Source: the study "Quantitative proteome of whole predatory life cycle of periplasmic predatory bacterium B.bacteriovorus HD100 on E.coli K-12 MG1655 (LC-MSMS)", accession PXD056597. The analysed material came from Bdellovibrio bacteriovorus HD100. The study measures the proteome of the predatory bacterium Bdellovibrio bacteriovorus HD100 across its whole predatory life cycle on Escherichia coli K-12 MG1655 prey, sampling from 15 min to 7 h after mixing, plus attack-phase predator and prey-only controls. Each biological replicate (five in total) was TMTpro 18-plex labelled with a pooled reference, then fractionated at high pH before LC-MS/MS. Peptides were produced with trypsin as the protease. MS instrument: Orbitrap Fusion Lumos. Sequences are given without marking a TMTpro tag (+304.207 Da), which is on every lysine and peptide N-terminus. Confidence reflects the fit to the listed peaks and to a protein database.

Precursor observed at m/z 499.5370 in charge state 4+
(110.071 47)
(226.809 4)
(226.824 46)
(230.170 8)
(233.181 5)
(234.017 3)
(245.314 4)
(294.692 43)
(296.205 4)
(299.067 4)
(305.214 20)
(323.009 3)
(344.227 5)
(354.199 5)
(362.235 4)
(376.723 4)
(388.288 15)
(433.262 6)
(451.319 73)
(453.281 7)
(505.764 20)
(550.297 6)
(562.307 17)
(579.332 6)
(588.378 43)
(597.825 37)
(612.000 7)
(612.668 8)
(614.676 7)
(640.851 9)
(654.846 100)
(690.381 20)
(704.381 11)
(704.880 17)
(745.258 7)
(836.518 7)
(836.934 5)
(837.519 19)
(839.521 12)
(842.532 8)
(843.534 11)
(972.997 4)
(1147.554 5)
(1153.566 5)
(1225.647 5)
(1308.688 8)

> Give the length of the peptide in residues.
12 amino acid residues.

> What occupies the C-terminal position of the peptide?
It is lysine (K).

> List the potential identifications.
GFSREEIANVHK
Confidence in the match: high

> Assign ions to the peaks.
451.319  y1 +K
588.378  y2 +H
294.692  y2++
344.227  y3++ +V
362.235  b1 +G
376.723  b4++ +FSR
505.764  b6++ +EE
562.307  b7++ +I
597.825  b8++ +A
1308.688  b9 +N
654.846  b9++
704.381  b10++ +V
110.071  Imm-H
305.214  tag ion
704.880  b10++ M+1

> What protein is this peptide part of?
Acyl-UDP-N-acetylglucosamineO-acyltransferase (lpxA, Q6MMX7), residues 207 to 218.

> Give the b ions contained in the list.
b1, b4, b6, b7, b8, b9 and b10.

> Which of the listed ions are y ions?
y1, y2 and y3.

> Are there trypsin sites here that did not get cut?
After R4; 1 in total.